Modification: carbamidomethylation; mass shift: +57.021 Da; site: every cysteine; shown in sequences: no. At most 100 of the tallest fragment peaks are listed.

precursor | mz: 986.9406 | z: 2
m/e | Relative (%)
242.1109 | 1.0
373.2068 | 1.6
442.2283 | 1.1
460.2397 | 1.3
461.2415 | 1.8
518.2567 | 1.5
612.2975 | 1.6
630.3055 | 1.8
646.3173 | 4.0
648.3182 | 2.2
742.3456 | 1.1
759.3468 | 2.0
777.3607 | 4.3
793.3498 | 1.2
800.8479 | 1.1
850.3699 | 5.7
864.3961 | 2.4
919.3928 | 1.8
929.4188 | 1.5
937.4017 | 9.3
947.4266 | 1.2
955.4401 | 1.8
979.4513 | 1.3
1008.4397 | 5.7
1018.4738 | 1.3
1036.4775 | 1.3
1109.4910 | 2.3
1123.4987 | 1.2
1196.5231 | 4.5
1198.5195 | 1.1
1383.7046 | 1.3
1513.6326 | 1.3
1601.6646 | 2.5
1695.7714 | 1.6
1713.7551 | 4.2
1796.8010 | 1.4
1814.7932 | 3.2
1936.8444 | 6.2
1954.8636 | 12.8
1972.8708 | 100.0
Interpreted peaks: 518.2567 is y4, 646.3173 is y5 +Q, 793.3498 is y6 +M(+15.99), 850.3699 is y7 +G, 937.4017 is y8 +S, 1008.4397 is y9 +A, 1109.4910 is y10 +T, 1196.5231 is y11 +S, 1513.6326 is y14 +STE, 1713.7551 is y16 +LS, 1814.7932 is y17 +T, 373.2068 is b4, 460.2397 is b5 +S, 648.3182 is b7 +ST, 777.3607 is b8 +E, 864.3961 is b9 +S, 1036.4775 is b11 +TA, 919.3928 is y8-H2O, 1796.8010 is y17-H2O, 242.1109 is b3-H2O, 442.2283 is b5-H2O, 630.3055 is b7-H2O, 759.3468 is b8-H2O, 947.4266 is b10-H2O, 1018.4738 is b11-H2O, 1972.8708 is precursor
Match: SATLSSTESTASGM(+15.99)QDEVR
Posterior probability: 99%
Chemical formula: C76H129N23O36S | Calculated monoisotopic mass: 1971.8691 Da | Intensity explained: 82% | Backbone bonds with an ion: 13 of 18 | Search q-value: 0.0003 | Protein match: A-kinase anchor protein 12 (Akap12, Q9WTQ5) | Position in protein: 626-644

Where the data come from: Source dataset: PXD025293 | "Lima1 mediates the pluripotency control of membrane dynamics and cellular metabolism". Material from Mus musculus was analysed. Sample conditions: treatment: proximity-dependent biotinylation of Lima1 interactors; extract: anti-biotin antibody enrichment of biotinylated peptides. Enzyme: trypsin. What were the spectra measured on? timsTOF Pro. Peaks come from MaxQuant's processed lists, in which most multiply charged fragments are given as 1+.